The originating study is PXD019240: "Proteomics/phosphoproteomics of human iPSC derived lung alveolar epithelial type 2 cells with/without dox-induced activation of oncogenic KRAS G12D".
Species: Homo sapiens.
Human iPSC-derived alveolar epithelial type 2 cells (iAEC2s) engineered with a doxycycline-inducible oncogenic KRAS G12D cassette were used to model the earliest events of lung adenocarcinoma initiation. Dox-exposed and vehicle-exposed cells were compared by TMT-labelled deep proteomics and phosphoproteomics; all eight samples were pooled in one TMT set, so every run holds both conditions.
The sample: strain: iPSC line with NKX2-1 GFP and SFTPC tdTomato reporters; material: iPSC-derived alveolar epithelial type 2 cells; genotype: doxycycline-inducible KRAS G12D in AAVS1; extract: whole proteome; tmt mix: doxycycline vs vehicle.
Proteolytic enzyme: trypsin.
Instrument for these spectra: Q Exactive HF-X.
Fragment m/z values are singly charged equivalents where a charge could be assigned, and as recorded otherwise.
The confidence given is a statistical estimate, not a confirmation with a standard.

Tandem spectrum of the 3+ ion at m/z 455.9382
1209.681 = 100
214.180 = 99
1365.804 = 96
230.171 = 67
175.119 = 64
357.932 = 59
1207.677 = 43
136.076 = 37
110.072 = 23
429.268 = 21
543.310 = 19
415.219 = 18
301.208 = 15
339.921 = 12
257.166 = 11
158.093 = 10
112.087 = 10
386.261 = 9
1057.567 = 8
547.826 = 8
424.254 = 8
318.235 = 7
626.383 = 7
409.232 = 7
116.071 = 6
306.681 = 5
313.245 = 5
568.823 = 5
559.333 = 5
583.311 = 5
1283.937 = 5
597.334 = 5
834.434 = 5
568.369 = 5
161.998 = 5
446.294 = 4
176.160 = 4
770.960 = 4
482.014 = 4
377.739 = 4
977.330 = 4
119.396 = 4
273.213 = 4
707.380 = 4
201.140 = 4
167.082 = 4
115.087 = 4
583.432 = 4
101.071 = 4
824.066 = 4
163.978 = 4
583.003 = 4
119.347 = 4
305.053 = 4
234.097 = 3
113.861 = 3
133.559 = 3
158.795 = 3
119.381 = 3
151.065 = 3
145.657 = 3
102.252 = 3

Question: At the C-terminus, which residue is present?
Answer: The residue is arginine (R).

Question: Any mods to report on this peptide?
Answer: The answer is yes: a TMT 6/10/11-plex tag on the N-terminus and a TMT 6/10/11-plex tag on K6.

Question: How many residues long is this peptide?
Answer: It has 7 residues.

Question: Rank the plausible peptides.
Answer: (+229.16)-AQNYQK(+229.16)R
Certainty: good

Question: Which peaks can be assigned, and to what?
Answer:
1365.80,p
230.17,whole tag
175.12,y(1)
136.08,Imm-Y
429.27,b(2)
543.31,b(3)
301.21,b(1)
158.09,y(1)-NH3
112.09,Imm-R-NH3
834.43,b(5)
273.21,a(1)
101.07,Imm-Q

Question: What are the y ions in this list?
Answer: y1.

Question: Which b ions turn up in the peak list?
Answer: b1, b2, b3 and b5.